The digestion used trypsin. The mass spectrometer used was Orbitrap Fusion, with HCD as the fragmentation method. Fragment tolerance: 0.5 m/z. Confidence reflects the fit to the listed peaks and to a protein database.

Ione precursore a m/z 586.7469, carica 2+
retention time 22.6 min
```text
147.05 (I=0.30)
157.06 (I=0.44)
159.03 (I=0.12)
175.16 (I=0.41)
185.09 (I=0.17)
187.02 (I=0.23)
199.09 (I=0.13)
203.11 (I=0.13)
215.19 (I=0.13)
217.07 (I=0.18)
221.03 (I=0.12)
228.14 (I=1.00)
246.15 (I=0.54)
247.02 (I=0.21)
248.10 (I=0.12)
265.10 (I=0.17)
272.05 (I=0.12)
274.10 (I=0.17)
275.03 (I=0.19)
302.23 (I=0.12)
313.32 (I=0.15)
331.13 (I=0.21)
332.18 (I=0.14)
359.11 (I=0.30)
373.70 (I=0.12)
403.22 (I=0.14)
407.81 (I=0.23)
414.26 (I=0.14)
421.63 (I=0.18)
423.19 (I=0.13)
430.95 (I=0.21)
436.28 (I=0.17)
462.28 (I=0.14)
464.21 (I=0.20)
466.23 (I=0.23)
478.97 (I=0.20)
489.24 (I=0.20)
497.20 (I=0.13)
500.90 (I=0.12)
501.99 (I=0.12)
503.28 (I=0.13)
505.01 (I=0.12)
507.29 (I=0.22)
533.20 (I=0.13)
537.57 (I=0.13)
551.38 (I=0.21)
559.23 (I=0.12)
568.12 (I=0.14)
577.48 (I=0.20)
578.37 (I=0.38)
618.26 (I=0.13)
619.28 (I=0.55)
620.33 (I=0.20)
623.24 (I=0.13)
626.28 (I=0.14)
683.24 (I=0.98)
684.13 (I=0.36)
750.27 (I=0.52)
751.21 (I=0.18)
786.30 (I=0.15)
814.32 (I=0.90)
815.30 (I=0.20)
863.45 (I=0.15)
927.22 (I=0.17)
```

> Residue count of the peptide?
11 residues in total.

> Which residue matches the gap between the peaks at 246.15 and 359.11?
The step is 112.96; leucine or isoleucine (L/I) has residue mass 113.08 and matches it.

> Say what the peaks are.
175.16 y1; 626.28 y5; 683.24 y6; 814.32 y7; 407.81 y7^2; 464.21 y8^2; 246.15 b3; 359.11 b4; 228.14 b3-H2O; 147.05 a2; 331.13 a4; 157.06 b2-H2O or y1-H2O; 462.28 a5 or y4-NH3; 684.13 y6+i; 815.30 y7+i

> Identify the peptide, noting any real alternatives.
SSALMGM[Oxidation]C[Carbamidomethyl]GSR (firm)